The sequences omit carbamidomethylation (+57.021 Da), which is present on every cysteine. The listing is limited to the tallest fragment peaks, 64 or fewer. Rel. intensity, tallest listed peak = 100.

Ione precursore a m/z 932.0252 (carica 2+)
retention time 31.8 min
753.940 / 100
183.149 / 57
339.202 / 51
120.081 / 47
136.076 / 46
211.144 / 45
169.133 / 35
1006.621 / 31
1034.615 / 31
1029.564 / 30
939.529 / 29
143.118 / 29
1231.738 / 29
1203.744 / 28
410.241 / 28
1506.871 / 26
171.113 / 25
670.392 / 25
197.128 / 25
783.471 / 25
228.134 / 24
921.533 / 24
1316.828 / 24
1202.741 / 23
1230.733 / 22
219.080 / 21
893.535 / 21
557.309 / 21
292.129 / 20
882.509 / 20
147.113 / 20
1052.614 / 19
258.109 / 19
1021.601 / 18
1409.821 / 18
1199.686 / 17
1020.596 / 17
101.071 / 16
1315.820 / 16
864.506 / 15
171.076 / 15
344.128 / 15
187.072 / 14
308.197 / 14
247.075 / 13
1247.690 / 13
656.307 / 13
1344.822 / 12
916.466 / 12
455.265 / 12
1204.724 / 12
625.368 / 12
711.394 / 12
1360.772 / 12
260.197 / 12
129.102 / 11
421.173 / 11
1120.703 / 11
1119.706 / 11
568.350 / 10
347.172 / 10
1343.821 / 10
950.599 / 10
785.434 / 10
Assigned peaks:
y1 +K	147.113
y2 +I	260.197
y5 +FFA	625.368
y8 +ASV	882.509
y9 +G	939.529
y10 +L	1052.614
y11 +F	1199.686
y13 +PL	1409.821
y14 +P	1506.871
y14++	753.940
b2 +AV	171.113
b3 +G	228.134
y1-H2O	129.102
y8-H2O	864.506
a2	143.118
internal PPL	308.197
internal PPLF	455.265
internal PPLFL	568.350
Imm-F	120.081
Proposed peptide: AVGEPPLFLGASVFFAIK
How sure: confident, 99%
Precursor mass error: +0.9 ppm
Order not fixed by the main ion series: A1-V2, P6-L7, A11-V13, F14-A16

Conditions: The sample was digested using trypsin. The measurements were made on Orbitrap Exploris 480.